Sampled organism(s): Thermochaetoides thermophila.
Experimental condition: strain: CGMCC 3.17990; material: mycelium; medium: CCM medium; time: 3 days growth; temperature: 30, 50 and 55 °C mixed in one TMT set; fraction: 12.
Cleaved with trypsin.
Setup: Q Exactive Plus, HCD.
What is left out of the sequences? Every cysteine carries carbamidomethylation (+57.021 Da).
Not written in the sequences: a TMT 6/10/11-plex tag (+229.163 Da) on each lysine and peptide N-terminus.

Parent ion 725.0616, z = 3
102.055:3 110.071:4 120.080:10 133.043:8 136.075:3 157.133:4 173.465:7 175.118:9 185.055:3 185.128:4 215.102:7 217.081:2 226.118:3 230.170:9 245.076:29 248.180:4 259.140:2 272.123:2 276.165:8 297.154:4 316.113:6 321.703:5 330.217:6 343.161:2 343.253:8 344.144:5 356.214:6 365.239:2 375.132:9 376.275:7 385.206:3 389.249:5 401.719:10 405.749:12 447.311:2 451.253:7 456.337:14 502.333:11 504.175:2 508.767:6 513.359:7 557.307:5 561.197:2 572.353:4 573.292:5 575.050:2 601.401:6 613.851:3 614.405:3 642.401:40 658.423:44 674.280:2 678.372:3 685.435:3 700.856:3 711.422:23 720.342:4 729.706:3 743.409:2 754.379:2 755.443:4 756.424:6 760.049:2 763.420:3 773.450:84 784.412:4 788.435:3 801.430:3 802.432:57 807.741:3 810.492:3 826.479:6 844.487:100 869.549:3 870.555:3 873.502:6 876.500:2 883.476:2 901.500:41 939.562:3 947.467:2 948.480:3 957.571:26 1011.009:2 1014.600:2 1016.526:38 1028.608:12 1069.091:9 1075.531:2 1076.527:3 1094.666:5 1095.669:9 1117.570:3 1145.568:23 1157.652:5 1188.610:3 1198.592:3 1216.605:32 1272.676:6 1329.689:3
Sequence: LLGECVDEALAN[Deamidated]GVLITR [firm, 99%]
Chemical formula: C91[13C]4H162N23[15N]O31S; Precursor mass error: -1.5 ppm; Matched intensity: 75%; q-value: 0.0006; Taxon: Chaetomium thermophilum; Observed mass: 2172.163 Da; Stretches of unproven order: none
What each peak is:
Imm-E 102.055
Imm-C(cam) 133.043
int. AL-CO 157.133
y1 175.118
int. AL 185.128
int. VD 215.102
int. DE-CO 217.081
whole tag 230.170
int. DE 245.076
y2-NH3 259.140
int. N[Deamidated]GV 272.123
y2 276.165
int. DEA 316.113
int. AN[Deamidated]GV 343.161
b1 343.253
int. VDE 344.144
int. CVD 375.132
int. EALA 385.206
y3 389.249
b2 456.337
y4 502.333
int. ECVD 504.175
b3 513.359
y5 601.401
a4 614.405
b4 642.401
y6 658.423
y7-H2O 755.443
y7-NH3 756.424
y7 773.450
b5 802.432
y8-H2O 826.479
y8 844.487
a6 873.502
b6 901.500
y9-H2O 939.562
y9 957.571
b7 1016.526
y10 1028.608
a8 1117.570
b8 1145.568
y11 1157.652
a9 1188.610
b9-H2O 1198.592
b9 1216.605
y12 1272.676
b10 1329.689